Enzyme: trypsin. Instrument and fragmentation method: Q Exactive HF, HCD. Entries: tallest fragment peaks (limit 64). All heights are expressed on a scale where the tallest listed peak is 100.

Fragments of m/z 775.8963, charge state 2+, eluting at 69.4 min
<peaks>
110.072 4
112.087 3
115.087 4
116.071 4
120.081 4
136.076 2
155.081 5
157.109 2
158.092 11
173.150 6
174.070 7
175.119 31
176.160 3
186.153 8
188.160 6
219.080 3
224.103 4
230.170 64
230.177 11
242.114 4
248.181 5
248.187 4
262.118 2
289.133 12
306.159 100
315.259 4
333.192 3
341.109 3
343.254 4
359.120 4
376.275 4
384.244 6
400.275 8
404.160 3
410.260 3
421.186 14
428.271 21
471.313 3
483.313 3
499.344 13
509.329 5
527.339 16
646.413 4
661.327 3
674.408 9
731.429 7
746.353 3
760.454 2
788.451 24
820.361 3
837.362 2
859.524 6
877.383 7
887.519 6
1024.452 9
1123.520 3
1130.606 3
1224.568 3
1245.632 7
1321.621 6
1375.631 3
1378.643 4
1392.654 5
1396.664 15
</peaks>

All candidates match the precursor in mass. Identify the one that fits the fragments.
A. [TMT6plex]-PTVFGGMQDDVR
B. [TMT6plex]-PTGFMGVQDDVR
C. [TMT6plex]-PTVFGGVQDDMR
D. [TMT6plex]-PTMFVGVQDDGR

(C)
Matches among the b and y ions: 11 for A, 4 for B, 16 for C and 5 for D.

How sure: 99%
Peak identities: 175.119 (y1+); 306.159 (y2+); 421.186 (y3+); 820.361 (y7+); 877.383 (y8+); 1024.452 (y9+); 1123.520 (y10+); 1224.568 (y11+); 428.271 (b2+); 527.339 (b3+); 674.408 (b4+); 731.429 (b5+); 788.451 (b6+); 887.519 (b7+); 1130.606 (b9+); 1245.632 (b10+); 157.109 (y1-H2O+); 158.092 (y1-NH3+); 289.133 (y2-NH3+); 404.160 (y3-NH3+); 410.260 (b2-H2O+); 509.329 (b3-H2O+); 400.275 (a2+); 499.344 (a3+); 646.413 (a4+); 760.454 (a6+); 859.524 (a7+); 262.118 (int(FGG)); 359.120 (int(QDD)); 112.087 (immonium R-NH3); 120.081 (immonium F); 230.170 (whole tag)